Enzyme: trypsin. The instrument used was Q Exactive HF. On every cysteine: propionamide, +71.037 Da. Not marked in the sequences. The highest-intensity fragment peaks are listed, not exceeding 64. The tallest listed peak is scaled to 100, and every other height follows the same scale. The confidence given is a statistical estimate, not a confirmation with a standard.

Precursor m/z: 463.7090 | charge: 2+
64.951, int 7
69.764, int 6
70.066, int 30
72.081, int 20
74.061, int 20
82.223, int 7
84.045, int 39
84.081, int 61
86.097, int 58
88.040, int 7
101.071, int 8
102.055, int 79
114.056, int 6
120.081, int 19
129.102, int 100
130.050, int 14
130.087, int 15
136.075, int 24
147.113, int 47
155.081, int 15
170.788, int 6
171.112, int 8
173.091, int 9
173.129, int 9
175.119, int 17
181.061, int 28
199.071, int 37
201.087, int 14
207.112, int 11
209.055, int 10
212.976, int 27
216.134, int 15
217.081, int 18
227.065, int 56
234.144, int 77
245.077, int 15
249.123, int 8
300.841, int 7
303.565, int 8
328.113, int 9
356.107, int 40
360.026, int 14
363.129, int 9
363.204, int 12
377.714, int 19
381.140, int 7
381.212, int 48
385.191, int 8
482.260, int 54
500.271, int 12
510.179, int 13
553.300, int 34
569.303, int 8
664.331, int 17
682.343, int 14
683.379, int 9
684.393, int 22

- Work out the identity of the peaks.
  147.113: y1+ +K, 234.144: y2+ +S, 381.212: y3+ +F, 482.260: y4+ +T, 553.300: y5+ +A, 682.343: y6+ +E, 245.077: b2+ +ED, 129.102: y1-H2O+, 130.087: y1-NH3+, 216.134: y2-H2O+, 363.204: y3-H2O+, 664.331: y6-H2O+, 227.065: b2-H2O+, 356.107: b3-H2O+, 102.055: a1+, 217.081: a2+, 155.081: internal AT-H2O, 173.091: internal AT, 201.087: internal EA, 249.123: internal TF, 74.061: T immonium, 84.045: E-H2O immonium, 84.081: K-NH3 immonium, 88.040: D immonium, 120.081: F immonium

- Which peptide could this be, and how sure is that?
  - EDEATFSK (99%)

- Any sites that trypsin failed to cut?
  None were missed.

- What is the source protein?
  Acylglycerol kinase, mitochondrial (AGK, A6QR07), residues 139 to 146.